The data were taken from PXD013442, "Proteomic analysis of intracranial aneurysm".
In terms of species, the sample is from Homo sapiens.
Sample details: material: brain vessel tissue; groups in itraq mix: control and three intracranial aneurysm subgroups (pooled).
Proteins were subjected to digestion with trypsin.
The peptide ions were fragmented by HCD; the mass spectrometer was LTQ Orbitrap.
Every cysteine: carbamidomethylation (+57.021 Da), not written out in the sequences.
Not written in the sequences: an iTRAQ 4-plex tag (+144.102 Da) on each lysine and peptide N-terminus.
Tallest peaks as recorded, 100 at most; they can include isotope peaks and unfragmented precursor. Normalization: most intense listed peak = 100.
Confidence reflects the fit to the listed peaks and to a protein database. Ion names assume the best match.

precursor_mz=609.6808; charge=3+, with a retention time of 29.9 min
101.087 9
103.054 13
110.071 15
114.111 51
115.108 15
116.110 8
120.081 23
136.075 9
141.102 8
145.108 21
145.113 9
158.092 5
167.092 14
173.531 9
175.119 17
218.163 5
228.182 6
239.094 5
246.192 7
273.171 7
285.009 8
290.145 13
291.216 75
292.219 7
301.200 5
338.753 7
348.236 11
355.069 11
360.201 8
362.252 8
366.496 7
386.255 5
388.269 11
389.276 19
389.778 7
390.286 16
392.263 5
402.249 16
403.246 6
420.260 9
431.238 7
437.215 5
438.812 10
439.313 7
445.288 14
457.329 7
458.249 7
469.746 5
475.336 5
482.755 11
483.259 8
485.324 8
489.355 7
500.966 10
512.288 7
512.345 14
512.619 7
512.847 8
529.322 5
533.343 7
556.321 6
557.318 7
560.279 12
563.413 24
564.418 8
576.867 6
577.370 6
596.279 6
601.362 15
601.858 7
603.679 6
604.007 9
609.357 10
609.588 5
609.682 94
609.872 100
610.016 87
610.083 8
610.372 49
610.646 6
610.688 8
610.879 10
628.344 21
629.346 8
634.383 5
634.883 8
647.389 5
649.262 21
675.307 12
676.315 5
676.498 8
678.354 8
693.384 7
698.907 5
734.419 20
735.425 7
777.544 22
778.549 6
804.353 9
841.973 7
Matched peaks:
- y1, 291.216
- y2, 563.413
- y3, 676.498
- y3^2, 338.753
- y4, 777.544
- y4^2, 389.276
- y5^2, 438.812
- y6^2, 512.345
- y7^2, 576.867
- y8^2, 634.383
- y9^2, 698.907
- y10^2, 734.419
- b2, 360.201
- b3, 431.238
- b4, 560.279
- b5, 675.307
- b6, 804.353
- a1, 218.163
- a3, 403.246
- p-H2O^3, 603.679
- p-NH3^3, 604.007
- p^3, 609.682
- Imm-F, 120.081
- tag reporter, 114.111
- tag reporter, 115.108
- tag reporter, 116.110
- y1+i, 292.219
- y4^2+i, 389.778
- y5^2+i, 439.313
- y6^2+i, 512.847
- y2+i, 564.418
- y7^2+i, 577.370
- p^3+i, 610.016
- b5+i, 676.315
- y4+i, 778.549
Top hit: TNAEN(deam)EFVTIKK
How sure: secure, 99%
Modified residues: deamidation on N5; Molecular formula: C73[13C]9H135N18[15N]3O25; Precursor error: +3.0 ppm; Share of listed intensity explained: 46%; Cleavages seen: 10 of 11; Protein match: Keratin, type II cytoskeletal 1 (KRT1, P04264); Species: Homo sapiens; Neutral mass: 1826.021 Da